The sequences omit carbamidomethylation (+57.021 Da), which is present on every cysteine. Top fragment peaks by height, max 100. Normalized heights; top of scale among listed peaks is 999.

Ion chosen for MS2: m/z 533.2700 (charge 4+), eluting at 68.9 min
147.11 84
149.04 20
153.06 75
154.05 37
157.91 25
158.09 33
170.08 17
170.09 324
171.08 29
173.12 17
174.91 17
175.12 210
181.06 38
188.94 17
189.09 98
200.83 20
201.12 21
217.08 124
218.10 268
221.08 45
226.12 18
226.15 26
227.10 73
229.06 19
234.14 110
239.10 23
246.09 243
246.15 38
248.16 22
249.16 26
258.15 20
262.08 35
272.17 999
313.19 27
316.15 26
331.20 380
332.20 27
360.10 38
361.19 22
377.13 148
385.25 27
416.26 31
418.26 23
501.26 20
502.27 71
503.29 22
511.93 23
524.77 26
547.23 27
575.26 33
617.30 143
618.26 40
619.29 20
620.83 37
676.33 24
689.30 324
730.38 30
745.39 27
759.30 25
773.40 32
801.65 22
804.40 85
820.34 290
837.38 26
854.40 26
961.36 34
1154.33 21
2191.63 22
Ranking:
1. SEVKETVKPELNSNEDPSK (0.99)
PTMs: none
Mass error: +1.0 ppm
Intensity explained: 24%
From protein: Calcyclin-binding protein (TRIADDRAFT_30752, B3S8C7)
Precursor neutral mass: 2129.051 Da
Residues whose order the peaks leave open: S1-E2, K4-V7, K8-L11, N12-S13, E15-D16
Fragment annotation:
147.11: y1
234.14: y2
331.20: y3
575.26: y5
689.30: y6
217.08: b2
316.15: b3
773.40: b7
620.83: b11++
313.19: y3-H2O
759.30: y7-NH3
189.09: a2
Further peaks fit a co-eluting peptide: NMMAACDPR, charge 2, m/z 533.22; its peaks: y1 175.12, b2 246.09, y2 272.17, b3 377.13, y4 547.23, y5 618.26, y7 820.34

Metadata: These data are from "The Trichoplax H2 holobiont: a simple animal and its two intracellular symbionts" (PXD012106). Material from Trichoplax sp. H2 was analysed. Sample conditions: material: whole animals. The peptides come from proteins digested with trypsin. Data were collected with HCD fragmentation on Q Exactive.